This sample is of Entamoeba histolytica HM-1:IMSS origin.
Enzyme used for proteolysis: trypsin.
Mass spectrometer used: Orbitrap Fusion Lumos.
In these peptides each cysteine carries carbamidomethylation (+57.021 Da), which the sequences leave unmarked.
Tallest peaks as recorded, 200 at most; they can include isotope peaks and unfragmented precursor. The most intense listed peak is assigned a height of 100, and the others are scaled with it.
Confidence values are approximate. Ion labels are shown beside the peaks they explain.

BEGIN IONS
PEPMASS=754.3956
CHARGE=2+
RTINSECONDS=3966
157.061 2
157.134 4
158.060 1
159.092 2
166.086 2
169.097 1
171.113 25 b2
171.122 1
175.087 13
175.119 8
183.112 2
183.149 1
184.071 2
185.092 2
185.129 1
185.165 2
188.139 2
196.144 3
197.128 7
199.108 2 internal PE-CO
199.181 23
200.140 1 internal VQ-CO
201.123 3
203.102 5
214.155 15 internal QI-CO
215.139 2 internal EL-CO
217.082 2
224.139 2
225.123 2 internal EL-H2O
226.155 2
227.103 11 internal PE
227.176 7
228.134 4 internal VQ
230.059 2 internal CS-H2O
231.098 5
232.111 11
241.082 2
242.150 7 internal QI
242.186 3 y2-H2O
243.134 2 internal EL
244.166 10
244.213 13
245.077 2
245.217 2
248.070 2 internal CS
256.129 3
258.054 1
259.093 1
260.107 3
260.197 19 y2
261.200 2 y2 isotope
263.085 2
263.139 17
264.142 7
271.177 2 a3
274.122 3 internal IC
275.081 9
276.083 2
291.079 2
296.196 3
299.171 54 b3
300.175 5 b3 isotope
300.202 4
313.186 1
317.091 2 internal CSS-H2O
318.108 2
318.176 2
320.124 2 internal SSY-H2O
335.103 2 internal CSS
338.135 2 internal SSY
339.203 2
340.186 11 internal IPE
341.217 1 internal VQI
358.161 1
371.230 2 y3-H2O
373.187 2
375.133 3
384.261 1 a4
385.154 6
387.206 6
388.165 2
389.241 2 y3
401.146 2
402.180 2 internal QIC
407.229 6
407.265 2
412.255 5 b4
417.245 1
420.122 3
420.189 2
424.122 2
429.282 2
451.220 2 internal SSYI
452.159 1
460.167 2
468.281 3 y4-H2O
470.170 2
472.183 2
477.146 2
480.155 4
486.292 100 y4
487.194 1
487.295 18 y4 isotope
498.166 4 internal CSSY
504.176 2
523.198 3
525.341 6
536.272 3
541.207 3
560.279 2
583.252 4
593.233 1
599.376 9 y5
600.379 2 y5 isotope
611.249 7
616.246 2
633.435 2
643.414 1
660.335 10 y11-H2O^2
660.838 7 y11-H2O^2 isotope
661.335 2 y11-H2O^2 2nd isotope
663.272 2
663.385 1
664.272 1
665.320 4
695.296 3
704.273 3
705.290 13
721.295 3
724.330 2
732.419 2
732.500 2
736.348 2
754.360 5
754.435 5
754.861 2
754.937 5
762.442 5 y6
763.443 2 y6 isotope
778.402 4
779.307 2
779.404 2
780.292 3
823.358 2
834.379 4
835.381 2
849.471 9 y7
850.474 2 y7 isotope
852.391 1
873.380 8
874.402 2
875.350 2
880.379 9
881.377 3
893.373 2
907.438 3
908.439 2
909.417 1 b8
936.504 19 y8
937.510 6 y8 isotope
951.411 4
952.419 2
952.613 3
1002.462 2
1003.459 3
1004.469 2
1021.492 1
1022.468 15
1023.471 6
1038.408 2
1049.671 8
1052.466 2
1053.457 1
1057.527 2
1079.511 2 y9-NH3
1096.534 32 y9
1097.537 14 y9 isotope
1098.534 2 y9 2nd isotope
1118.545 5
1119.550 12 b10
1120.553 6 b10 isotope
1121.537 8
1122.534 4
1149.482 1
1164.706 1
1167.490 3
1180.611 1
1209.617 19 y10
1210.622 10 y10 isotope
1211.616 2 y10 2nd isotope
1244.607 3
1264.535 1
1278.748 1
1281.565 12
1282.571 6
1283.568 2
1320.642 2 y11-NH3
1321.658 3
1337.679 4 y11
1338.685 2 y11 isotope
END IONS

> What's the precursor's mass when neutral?
The calculation (m/z − 1.00728) × 2 returns 1506.777 Da.

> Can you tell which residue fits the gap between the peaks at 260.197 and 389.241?
Observed difference: 129.044. Matching residue: glutamate (E). Residue mass: 129.043.

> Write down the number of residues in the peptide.
The peptide is 13 residues long.

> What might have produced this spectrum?
AVQICSSYIPELK (confident)
Apparently also in the isolation window: TENDPPVIILVGNK (2+), giving b2 231.098, y3 318.176, y4 417.245, b4 460.167, y6 643.414, y9 952.613, y10 1049.671, y11 1164.706, y12 1278.748